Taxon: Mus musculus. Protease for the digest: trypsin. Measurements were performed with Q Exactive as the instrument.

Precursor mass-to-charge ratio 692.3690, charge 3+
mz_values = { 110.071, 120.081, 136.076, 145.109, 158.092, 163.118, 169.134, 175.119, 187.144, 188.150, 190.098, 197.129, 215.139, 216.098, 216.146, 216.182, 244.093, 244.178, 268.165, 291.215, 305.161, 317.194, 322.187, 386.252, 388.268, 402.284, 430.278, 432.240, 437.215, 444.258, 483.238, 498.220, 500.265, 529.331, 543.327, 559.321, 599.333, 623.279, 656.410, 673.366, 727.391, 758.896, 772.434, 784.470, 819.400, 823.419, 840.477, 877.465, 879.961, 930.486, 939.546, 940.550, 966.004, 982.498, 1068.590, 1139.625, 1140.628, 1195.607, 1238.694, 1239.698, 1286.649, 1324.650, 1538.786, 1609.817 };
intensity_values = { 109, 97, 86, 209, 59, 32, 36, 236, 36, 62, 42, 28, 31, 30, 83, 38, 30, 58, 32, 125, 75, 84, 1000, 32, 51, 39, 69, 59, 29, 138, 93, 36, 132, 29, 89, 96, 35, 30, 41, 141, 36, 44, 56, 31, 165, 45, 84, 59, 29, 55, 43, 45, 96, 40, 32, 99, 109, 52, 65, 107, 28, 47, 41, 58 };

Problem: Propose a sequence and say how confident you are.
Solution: [iTRAQ4plex]-ATLENVTNLRPVGEDFR
Estimated probability: 99%
Lower-ranked matches: n/a

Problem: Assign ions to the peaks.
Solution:
120.081 → Imm-F
145.109 → whole tag
158.092 → y(1)-NH3
169.134 → int PV-CO
175.119 → y(1)
187.144 → int TL-CO
188.150 → a(1)
197.129 → int PV
215.139 → int TL
216.098 → int TN
216.146 → b(1)
244.093 → int EN
305.161 → y(2)-NH3
317.194 → b(2)
322.187 → y(2)
402.284 → a(3)
430.278 → b(3)
437.215 → y(3)
498.220 → int PVGED
559.321 → b(4)
623.279 → y(5)
673.366 → b(5)
758.896 → y(13)^2
772.434 → b(6)
819.400 → y(7)
823.419 → y(14)^2
877.465 → b(15)^2
879.961 → y(15)^2
930.486 → y(16)^2
1238.694 → b(10)-H2O
1286.649 → y(11)-NH3

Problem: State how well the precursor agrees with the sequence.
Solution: Error in ppm: -3.7 (calculated m/z 692.3716).

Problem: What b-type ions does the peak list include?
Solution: b1, b2, b3, b4, b5, b6 and b15.

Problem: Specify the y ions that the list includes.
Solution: y1, y2, y3, y5, y7, y13, y14, y15 and y16.